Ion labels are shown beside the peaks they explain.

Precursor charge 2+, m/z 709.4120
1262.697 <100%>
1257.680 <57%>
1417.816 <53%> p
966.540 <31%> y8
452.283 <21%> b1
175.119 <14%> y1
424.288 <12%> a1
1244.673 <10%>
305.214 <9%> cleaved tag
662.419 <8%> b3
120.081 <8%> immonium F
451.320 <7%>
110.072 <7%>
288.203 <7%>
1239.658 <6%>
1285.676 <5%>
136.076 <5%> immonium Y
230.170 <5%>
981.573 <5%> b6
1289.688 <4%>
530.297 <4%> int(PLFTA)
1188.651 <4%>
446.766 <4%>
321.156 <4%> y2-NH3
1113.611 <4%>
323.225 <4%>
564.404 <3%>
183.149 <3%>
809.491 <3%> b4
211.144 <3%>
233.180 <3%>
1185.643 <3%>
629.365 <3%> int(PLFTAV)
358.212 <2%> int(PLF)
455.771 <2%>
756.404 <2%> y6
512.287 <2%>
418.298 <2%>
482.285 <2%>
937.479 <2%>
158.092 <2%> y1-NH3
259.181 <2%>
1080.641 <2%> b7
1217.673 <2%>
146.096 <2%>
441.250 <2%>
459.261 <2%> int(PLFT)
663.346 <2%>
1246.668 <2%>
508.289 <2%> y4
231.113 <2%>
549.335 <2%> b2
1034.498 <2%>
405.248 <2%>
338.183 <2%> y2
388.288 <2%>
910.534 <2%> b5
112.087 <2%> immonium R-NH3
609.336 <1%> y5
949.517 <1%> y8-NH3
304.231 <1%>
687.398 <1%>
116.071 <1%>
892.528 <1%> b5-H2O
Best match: [+304.2071]-FPLFTAVYR 99%
Calculated mass: 1416.8090 Da
Share of listed intensity explained: 43%
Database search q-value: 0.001
Order not fixed by the main ion series: none

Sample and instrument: Sample from Python bivittatus. The sample: material: heart ventricle tissue; mixed: pooled feeding timepoints (TMT multiplex). Peptides were generated by digestion with trypsin. Analysis was carried out on Q Exactive HF-X. Multiply charged fragments may be listed at their singly charged m/z, since the data were charge-deconvoluted.